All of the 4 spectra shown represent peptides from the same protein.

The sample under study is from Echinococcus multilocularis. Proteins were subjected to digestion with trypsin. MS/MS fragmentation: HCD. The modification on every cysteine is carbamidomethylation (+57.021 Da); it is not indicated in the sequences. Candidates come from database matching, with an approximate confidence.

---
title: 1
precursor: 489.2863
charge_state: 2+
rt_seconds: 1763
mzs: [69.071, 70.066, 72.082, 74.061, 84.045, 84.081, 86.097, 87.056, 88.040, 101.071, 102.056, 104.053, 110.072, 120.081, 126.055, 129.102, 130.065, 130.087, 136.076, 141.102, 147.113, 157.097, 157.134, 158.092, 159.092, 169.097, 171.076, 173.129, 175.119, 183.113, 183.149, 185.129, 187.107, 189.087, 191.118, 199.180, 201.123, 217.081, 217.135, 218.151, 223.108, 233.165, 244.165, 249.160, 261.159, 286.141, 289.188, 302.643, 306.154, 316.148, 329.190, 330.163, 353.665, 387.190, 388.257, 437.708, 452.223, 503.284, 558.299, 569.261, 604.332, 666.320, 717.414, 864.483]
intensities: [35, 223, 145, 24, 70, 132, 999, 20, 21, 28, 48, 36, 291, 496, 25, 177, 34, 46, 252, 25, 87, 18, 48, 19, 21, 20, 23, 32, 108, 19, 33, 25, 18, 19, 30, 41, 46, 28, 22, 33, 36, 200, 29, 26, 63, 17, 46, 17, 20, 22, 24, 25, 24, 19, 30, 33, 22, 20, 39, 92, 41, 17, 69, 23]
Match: IFLTDVAAK
Confidence: almost certain
Assignments:
147.113  y1
218.151  y2
289.188  y3
388.257  y4
503.284  y5
604.332  y6
717.414  y7
864.483  y8
261.159  b2
129.102  y1-H2O
130.087  y1-NH3
201.123  y2-NH3
233.165  a2
189.087  internal TD-CO
217.081  internal TD
286.141  internal DVA
387.190  internal TDVA
72.082  imm(V)
74.061  imm(T)
84.081  imm(K-NH3)
86.097  imm(L/I)
88.040  imm(D)
120.081  imm(F)

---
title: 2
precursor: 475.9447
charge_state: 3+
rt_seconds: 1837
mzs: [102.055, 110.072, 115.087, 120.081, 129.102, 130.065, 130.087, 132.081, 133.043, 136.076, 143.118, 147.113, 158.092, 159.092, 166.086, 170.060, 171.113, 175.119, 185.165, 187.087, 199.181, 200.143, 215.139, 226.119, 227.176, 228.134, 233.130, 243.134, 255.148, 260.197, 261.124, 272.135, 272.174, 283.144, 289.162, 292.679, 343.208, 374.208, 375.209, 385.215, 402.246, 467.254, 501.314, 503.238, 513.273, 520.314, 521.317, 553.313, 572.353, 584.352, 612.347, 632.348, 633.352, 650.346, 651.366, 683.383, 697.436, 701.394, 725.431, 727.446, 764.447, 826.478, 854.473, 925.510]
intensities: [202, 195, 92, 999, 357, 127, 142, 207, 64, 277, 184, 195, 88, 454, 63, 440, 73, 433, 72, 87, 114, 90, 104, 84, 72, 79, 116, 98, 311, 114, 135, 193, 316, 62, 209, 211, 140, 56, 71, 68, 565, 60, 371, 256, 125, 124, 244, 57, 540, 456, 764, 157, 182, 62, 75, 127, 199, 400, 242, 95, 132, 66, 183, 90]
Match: AIRDGVIEAVINR
Confidence: almost certain
Assignments:
175.119  y1
289.162  y2
402.246  y3
501.314  y4
572.353  y5
701.394  y6
513.273  b5
612.347  b6
725.431  b7
854.473  b8
925.510  b9
158.092  y1-NH3
272.135  y2-NH3
385.215  y3-NH3
683.383  y6-H2O
584.352  a6
697.436  a7
826.478  a8
102.055  imm(E)

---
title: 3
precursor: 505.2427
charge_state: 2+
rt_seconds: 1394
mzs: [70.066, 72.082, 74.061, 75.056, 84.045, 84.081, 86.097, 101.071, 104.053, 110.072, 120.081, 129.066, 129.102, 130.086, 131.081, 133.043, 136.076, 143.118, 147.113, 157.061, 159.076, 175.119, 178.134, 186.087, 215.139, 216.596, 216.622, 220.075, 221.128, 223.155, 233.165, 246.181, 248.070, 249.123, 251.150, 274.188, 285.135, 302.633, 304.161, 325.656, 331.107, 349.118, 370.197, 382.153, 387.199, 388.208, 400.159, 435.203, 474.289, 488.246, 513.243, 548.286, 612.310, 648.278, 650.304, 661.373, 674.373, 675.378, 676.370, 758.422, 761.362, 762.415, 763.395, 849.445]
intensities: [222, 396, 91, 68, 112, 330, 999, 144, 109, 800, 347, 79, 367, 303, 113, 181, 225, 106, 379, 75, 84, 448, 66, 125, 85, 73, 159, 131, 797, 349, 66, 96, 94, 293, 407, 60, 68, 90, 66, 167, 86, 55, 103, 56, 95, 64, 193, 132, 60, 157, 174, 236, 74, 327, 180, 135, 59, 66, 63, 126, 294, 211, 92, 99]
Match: CSTLLMER
Confidence: almost certain
Assignments:
175.119  y1
304.161  y2
435.203  y3
548.286  y4
661.373  y5
762.415  y6
849.445  y7
248.070  b2
349.118  b3
331.107  b3-H2O
133.043  a1
220.075  a2
74.061  imm(T)
84.045  imm(E-H2O)
86.097  imm(L/I)
104.053  imm(M)
Likely interfering peptide: TFICTPDR, charge 2, m/z 505.24; its peaks: b2 249.123, y3 387.199, y4 488.246, y5 648.278, y6 761.362

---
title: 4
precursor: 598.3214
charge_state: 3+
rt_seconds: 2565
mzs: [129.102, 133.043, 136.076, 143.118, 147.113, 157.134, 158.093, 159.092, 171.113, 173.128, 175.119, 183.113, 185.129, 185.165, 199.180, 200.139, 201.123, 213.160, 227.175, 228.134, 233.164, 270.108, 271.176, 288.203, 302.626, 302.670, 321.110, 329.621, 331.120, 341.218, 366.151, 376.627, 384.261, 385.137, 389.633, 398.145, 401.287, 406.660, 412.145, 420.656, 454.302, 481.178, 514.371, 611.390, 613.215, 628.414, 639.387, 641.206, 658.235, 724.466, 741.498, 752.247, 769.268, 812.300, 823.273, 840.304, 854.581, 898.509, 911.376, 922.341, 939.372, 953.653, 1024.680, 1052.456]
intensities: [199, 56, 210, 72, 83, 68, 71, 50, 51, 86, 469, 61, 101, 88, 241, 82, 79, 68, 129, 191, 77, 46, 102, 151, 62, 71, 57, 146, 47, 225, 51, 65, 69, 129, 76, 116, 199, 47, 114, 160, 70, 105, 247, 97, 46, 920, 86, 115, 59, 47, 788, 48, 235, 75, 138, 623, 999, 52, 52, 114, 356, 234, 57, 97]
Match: NNHDCQAVLINLLLR
Confidence: almost certain
Assignments:
175.119  y1
288.203  y2
401.287  y3
514.371  y4
628.414  y5
741.498  y6
854.581  y7
953.653  y8
1024.680  y9
366.151  b3
481.178  b4
641.206  b5
321.110  b5++
769.268  b6
385.137  b6++
840.304  b7
420.656  b7++
939.372  b8
1052.456  b9
158.093  y1-NH3
271.176  y2-NH3
384.261  y3-NH3
611.390  y5-NH3
724.466  y6-NH3
752.247  b6-NH3
376.627  b6-NH3++
823.273  b7-NH3
412.145  b7-NH3++
922.341  b8-NH3
613.215  a5
911.376  a8
143.118  internal AV-CO
171.113  internal AV
185.165  internal VL-CO
199.180  internal LI-CO
200.139  internal IN-CO
213.160  internal VL
227.175  internal LI
228.134  internal IN
341.218  internal LIN
454.302  internal LINL
133.043  imm(C(cam))

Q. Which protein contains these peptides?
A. 26S proteasome regulatory subunit RPN3 (EmuJ_000395500, A0A068Y3Q4).

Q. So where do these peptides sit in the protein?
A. CSTLLMER (151-158), NNHDCQAVLINLLLR (206-220), IFLTDVAAK (381-389), AIRDGVIEAVINR (405-417).

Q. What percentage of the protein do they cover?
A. Covered residues: 45/498 (9%).